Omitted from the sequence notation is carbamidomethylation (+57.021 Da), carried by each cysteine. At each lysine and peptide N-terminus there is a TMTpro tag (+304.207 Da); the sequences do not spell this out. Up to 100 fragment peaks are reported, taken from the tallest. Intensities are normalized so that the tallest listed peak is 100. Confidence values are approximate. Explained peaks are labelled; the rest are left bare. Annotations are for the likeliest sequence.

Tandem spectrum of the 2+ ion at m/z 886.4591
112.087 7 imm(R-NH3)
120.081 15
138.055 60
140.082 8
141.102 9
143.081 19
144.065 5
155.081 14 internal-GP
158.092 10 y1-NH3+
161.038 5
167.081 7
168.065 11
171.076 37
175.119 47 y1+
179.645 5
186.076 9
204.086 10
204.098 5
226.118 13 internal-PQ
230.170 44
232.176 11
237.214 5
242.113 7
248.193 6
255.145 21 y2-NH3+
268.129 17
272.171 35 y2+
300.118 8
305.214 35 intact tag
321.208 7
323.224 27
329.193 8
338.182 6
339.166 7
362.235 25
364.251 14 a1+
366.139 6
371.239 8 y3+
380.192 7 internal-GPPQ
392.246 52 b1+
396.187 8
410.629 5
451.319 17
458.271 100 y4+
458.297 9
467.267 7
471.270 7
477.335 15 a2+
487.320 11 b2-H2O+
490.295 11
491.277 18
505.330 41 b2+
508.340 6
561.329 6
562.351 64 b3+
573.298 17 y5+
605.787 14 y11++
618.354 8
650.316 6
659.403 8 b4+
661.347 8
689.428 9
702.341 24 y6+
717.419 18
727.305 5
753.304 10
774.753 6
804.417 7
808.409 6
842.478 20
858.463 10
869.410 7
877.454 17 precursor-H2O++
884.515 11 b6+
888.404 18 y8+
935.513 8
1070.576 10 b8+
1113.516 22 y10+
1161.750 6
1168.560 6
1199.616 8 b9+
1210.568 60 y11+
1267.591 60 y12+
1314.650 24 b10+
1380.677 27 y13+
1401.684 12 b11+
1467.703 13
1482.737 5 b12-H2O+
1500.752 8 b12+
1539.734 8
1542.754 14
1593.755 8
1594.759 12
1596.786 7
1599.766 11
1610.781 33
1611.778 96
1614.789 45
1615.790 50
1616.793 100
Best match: SLGPPQGEEDSVPR, near certain
Mods: only the fixed ones | Calculated monoisotopic mass: 1770.9073 Da | Error: -2.1 ppm | Share of listed intensity explained: 45% | Cleavages seen: 11 of 13 | Source protein: DNA-dependent protein kinase catalytic subunit (PRKDC, P78527) | Position in protein: 2107-2120 | Organism: Homo sapiens | Precursor neutral mass: 1770.904 Da | Order taken from the database: P5-Q6, G7-E8

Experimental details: Sample: Homo sapiens. Enzymatic digestion was performed using trypsin. Fragment spectra were generated by HCD and measured on Orbitrap Exploris 480.